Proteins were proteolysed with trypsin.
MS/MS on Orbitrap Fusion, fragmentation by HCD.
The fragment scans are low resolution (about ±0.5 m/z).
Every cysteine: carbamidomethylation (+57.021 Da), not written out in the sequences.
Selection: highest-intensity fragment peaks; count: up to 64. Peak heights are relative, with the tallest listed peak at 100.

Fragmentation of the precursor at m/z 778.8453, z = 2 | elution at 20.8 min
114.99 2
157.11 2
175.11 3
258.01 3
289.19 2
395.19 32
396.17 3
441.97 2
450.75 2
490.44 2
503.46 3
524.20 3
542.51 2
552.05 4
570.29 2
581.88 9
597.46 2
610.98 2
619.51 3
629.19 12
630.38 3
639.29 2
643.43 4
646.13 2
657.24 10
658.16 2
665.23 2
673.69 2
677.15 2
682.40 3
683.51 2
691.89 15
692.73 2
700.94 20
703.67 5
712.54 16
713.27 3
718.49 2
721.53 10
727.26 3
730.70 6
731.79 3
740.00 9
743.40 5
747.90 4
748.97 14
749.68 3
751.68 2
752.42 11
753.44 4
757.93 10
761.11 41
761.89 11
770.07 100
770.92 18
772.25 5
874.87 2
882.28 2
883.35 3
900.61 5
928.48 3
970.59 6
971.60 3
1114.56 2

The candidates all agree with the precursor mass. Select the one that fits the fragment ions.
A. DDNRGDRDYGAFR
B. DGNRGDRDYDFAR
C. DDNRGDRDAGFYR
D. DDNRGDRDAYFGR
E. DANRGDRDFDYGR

E
Ion types: b and y; matched: 4 for A, 6 for B, 5 for C, 5 for D and 12 for E.

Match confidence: high
Assigned peaks: 175.11 -> y1 | 395.19 -> y3 | 657.24 -> y5 | 772.25 -> y6 | 928.48 -> y7 | 721.53 -> y12 2+ | 629.19 -> b6 | 581.88 -> b10 2+ | 691.89 -> b12 2+ | 157.11 -> y1-H2O | 639.29 -> y5-H2O | 712.54 -> y12-H2O 2+ | 883.35 -> b8-NH3 | 770.07 -> precursor-H2O 2+ | 396.17 -> y3 13C | 630.38 -> b6 13C | 658.16 -> y5 13C